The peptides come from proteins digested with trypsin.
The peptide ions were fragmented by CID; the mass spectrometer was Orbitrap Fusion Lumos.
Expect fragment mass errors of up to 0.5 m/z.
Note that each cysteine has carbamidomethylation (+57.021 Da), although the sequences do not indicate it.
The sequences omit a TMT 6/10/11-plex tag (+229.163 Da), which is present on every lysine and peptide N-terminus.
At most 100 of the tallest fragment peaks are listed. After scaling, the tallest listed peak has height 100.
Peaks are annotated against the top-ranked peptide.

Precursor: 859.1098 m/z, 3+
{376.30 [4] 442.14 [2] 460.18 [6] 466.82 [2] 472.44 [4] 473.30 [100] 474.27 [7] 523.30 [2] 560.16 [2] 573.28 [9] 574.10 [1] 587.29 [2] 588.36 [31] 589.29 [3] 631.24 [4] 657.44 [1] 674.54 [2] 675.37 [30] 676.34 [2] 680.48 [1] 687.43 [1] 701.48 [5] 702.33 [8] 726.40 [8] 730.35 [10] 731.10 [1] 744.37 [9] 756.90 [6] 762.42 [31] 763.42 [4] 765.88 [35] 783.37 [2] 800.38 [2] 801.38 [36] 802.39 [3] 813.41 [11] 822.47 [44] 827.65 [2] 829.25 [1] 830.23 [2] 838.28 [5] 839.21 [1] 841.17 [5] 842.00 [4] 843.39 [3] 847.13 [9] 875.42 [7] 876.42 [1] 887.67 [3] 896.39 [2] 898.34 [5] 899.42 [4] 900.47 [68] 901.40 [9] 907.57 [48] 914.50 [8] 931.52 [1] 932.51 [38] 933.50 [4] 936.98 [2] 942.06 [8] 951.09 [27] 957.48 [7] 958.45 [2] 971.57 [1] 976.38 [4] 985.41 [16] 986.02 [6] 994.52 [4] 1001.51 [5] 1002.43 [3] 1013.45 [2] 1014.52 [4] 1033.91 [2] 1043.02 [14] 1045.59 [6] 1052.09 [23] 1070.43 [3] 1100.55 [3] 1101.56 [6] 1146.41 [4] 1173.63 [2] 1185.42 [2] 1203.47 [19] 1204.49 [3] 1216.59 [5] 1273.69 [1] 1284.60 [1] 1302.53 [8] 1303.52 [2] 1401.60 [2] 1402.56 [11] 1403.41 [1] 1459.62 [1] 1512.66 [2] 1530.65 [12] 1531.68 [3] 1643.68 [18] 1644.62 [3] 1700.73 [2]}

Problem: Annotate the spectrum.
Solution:
376.30  y1 +K
473.30  y2 +P
588.36  y3 +D
675.37  y4 +S
762.42  y5 +S
875.42  y6 +L
932.51  y7 +G
1045.59  y8 +I
523.30  y8++
1173.63  y10 +GA
587.29  y10++
573.28  b3 +EDV
702.33  b4 +E
801.38  b5 +V
900.47  b6 +V
957.48  b7 +G
1014.52  b8 +G
1101.56  b9 +S
1216.59  b10 +D
1402.56  b12 +GE
1459.62  b13 +G
730.35  b13++
1530.65  b14 +A
765.88  b14++
1643.68  b15 +I
822.47  b15++
907.57  b17++ +GL
951.09  b18++ +S
994.52  b19++ +S
744.37  y5-H2O
914.50  y7-H2O
783.37  b5-H2O
756.90  b14-H2O++
813.41  b15-H2O++
942.06  b18-H2O++
985.41  b19-H2O++
574.10  b3 iso1
589.29  y3 iso1
676.34  y4 iso1
763.42  y5 iso1
802.39  b5 iso1
876.42  y6 iso1
901.40  b6 iso1
933.50  y7 iso1
958.45  b7 iso1
1403.41  b12 iso1
1531.68  b14 iso1
1644.62  b15 iso1

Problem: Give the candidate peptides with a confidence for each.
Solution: EDVEVVGGSDGEGAIGLSSDPK
Confidence: 0.99